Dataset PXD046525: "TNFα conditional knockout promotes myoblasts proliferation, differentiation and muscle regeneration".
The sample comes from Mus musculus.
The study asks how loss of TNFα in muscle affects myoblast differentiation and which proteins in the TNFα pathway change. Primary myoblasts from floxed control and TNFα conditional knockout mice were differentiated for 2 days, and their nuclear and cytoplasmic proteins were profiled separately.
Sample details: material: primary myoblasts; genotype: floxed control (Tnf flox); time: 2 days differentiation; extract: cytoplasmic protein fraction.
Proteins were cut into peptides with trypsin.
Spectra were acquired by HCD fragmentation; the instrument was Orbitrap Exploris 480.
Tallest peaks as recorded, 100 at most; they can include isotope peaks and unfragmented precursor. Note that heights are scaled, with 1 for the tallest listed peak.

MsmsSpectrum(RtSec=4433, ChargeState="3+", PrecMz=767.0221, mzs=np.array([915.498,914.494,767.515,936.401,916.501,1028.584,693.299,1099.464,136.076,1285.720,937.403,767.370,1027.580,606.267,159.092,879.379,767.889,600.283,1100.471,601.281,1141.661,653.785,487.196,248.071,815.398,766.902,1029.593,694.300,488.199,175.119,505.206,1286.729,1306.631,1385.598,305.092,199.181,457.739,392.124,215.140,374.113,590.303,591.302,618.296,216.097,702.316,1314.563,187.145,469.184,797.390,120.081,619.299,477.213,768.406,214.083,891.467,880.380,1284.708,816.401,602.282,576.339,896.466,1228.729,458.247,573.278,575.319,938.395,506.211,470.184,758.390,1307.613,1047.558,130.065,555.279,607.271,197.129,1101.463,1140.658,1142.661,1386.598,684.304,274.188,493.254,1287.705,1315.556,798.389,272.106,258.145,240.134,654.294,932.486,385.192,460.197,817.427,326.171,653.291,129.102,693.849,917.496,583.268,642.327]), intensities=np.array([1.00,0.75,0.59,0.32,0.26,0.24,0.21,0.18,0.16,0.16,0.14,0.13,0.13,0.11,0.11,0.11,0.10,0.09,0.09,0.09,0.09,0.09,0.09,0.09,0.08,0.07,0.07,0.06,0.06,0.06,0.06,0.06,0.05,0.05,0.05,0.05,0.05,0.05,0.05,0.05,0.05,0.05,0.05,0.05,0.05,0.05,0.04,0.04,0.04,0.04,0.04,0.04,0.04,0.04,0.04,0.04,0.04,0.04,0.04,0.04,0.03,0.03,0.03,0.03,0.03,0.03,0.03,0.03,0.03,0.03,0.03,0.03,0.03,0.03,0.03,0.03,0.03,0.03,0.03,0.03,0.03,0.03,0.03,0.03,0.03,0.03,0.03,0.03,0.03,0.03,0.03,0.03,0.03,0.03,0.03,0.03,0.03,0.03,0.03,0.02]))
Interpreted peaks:
* 936.401 = y8
* 693.299 = y6
* 1099.464 = y9
* 136.076 = imm. Y
* 937.403 = y8 M+1
* 606.267 = y5
* 159.092 = imm. W
* 879.379 = y7
* 1100.471 = y9 M+1
* 815.398 = b8
* 694.300 = y6 M+1
* 175.119 = y1
* 1385.598 = y12
* 215.140 = b2
* 702.316 = b7
* 1314.563 = y11
* 187.145 = a2
* 797.390 = b8-H2O
* 880.380 = y7 M+1
* 816.401 = b8 M+1
* 607.271 = y5 M+1
* 197.129 = b2-H2O
* 1386.598 = y12 M+1
* 684.304 = b7-H2O
* 1315.556 = y11 M+1
* 798.389 = b8-H2O M+1
* 272.106 = internal-PCA
* 258.145 = internal-VAS
* 240.134 = internal-VAS-H2O
* 385.192 = internal-PCAL
* 326.171 = b3-H2O
Match: LTESPCALVASQYGWSGNMER (confidence 99%)
Formula: C98H151N27O33S2 | Mass error: +1.6 ppm | Intensity explained: 28% | Source protein: Endoplasmin (Hsp90b1, P08113) | Protein positions: 640-660 | Organism: Mus musculus | Neutral mass: 2298.044 Da